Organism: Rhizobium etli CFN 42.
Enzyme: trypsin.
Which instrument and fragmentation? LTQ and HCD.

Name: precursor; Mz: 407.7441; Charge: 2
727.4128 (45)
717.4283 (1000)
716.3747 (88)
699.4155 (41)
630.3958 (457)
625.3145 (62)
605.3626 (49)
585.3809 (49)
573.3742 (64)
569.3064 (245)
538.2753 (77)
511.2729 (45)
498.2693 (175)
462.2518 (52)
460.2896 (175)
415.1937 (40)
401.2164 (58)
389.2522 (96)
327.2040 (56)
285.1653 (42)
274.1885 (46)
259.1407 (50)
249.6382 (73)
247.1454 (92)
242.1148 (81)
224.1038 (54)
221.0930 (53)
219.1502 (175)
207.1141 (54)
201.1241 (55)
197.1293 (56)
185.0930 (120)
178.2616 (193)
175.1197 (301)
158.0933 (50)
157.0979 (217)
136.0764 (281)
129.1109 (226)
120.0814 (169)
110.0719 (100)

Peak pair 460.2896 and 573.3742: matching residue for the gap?
The two peaks differ by 113.0846; this matches leucine or isoleucine (L/I), residue mass 113.0841.

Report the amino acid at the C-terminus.
Residue: arginine (R).

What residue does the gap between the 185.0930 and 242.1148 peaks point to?
Spacing 57.0218 -> glycine (G), residue mass 57.0215.

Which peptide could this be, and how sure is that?
PSGLALTR
Confidence: 99%
Lower-ranked matches: none

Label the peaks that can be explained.
157.10: a2
158.09: y1-NH3
175.12: y1
185.09: b2
224.10: b3-H2O
242.11: b3
259.14: y2-NH3
389.25: y3
460.29: y4
573.37: y5
630.40: y6
699.42: y7-H2O
717.43: y7

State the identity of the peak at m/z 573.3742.
That's y5 at m/z 573.3742, in other words the last 5 residues (LALTR), charge 1+.

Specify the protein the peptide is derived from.
Transketolase (tkt, Q2K4I5), residues 500 to 507.

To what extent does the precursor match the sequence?
The mass error is +3.4 ppm, as the calculated m/z is 407.7427.

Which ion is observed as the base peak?
m/z: 717.4283 | Ion: y7 | Description: the last 7 residues (SGLALTR), charge 1+